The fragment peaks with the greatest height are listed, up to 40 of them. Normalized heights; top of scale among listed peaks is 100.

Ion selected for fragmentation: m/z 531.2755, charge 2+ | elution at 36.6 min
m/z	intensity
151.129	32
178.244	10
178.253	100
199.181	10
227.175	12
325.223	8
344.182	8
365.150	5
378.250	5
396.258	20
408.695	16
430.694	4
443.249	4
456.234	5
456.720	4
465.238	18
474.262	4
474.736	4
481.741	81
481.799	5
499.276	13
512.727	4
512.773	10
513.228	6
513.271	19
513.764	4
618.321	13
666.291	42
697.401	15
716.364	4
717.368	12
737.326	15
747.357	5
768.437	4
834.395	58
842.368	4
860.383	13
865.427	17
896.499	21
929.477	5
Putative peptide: VPKAPGFAQM[Oxidation] 99%
Bonds covered: 7 of 9 | From protein: T-complex protein 1 subunit theta (CCT8, P50990) | Location: 5-14 | Protein's organism: Homo sapiens | Residues whose order the peaks leave open: P5-F7
Fragment assignments: 325.223 b3 | 365.150 y3 | 378.250 b4-H2O | 396.258 b4 | 481.741 y9^2+ | 499.276 prec-CH4SO^2+ | 666.291 y6 | 697.401 b7 | 737.326 y7 | 768.437 b8 | 865.427 y8 | 896.499 b9

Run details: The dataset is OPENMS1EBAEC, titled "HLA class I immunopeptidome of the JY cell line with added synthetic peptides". Species: Homo sapiens. Experimental condition: strain: JY cell line. Which protease was used? None; the peptides were measured undigested. Ion dissociation was performed by CID.